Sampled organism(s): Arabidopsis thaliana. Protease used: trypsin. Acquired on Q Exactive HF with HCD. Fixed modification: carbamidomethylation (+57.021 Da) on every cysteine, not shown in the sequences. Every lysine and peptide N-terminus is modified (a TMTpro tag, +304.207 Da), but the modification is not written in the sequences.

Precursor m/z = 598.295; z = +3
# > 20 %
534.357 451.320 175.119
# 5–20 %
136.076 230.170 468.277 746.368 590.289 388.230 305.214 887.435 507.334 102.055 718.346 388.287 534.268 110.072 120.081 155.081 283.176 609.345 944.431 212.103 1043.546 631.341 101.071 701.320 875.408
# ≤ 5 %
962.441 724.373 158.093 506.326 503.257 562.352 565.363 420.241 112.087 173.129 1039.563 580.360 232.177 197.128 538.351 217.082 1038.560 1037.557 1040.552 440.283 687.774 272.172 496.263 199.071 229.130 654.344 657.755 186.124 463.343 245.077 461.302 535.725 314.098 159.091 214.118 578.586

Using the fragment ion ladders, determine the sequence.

Precursor: m/z 598.295; charge: 3+; neutral mass: 1791.863 Da.

y series | from C-terminus | start H2O + H+ (19.018):
y1 175.119: +156.101 = R
y ion 388.230: +213.111 = maybe G + R, or N + V; order not shown
y ion 503.257: +115.027 = D
y ion 590.289: +87.032 = S
y ion 718.346: +128.057 = Q
How far from the last y ion to MH+? 1074.52 = residues left unassigned

b-ion ladder, read starting at the N-terminus, from a single proton (1.007):
b1 468.277: +467.270 = Y with the terminal +304.21
b2 631.341: +163.064 = Y
b3 746.368: +115.027 = D
b4 875.408: +129.040 = E
b5 962.441: +87.033 = S

Given the precursor mass, the b ion at 962.441 and the y ion at 718.346 break bonds that are 113.09 apart: L/I

That gives YYDESLQSD<gap 213.111>R; these steps do not settle the rest. L is written for L/I.

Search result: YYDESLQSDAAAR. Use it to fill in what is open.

- AAA: calculated 213.111, observed 213.111
Whole peptide: calculated 1791.860 Da, measured 1791.863.

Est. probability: 0.99
Peaks accounted for: y1 = 175.119, y4 = 388.230, y5 = 503.257, y6 = 590.289, y7 = 718.346, b1 = 468.277, b2 = 631.341, b3 = 746.368, b4 = 875.408, b5 = 962.441, y1-17 = 158.093, y2-17 = 229.130, y7-17 = 701.320, b5-18 = 944.431, a1 = 440.283, AAA internal = 214.118, imm(Q) = 101.071, imm(E) = 102.055, imm(R-17) = 112.087, imm(Y) = 136.076, cleaved tag = 305.214